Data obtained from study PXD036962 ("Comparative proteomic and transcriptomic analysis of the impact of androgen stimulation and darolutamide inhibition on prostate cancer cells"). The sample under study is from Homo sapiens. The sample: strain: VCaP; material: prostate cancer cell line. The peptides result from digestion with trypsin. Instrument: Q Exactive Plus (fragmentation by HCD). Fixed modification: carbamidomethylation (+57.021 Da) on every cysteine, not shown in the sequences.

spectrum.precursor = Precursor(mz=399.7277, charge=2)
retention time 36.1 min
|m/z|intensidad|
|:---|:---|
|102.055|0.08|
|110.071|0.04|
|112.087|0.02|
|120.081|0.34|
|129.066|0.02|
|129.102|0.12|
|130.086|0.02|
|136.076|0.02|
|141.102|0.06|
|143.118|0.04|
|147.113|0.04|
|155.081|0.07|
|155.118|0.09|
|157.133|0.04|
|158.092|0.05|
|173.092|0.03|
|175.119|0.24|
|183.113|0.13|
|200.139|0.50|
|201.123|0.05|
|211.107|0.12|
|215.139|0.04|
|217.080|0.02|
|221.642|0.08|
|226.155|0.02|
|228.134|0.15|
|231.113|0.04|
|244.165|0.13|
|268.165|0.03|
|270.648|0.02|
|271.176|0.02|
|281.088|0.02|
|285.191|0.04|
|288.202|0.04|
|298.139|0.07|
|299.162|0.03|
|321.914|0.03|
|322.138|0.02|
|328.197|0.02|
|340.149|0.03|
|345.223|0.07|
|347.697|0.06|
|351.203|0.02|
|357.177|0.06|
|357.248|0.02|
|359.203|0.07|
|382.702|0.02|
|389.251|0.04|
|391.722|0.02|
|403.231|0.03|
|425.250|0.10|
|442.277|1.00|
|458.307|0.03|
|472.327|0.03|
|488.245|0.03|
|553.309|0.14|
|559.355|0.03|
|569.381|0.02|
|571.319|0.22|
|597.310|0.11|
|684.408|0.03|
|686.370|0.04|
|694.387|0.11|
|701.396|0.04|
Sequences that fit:
1) NLEPGLR	very strong, 99%
Elemental formula: C34H59N11O11
Calculated mass: 797.4396 Da
Precursor mass error: +1.6 ppm
Explained intensity: 58%
Bond coverage: 6 of 6
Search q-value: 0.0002
Protein: 28S rRNA (uridine-N(3))-methyltransferase (SPOUT1, Q5T280)
Location: 220-226
Species: Homo sapiens
Neutral mass: 797.441 Da
Order not fixed by the main ion series: none
Peak assignments: imm E at 102.055, imm R-NH3 at 112.087, internal PG at 155.081, y1-NH3 at 158.092, y1 at 175.119, a2 at 200.139, b2-NH3 at 211.107, y4²⁺ at 221.642, b2 at 228.134, internal PGL at 268.165, y2-NH3 at 271.176, y2 at 288.202, y3-NH3 at 328.197, b3-NH3 at 340.149, y3 at 345.223, b3 at 357.177, y4-NH3 at 425.250, y4 at 442.277, y5-H2O at 553.309, y5 at 571.319, y6 at 684.408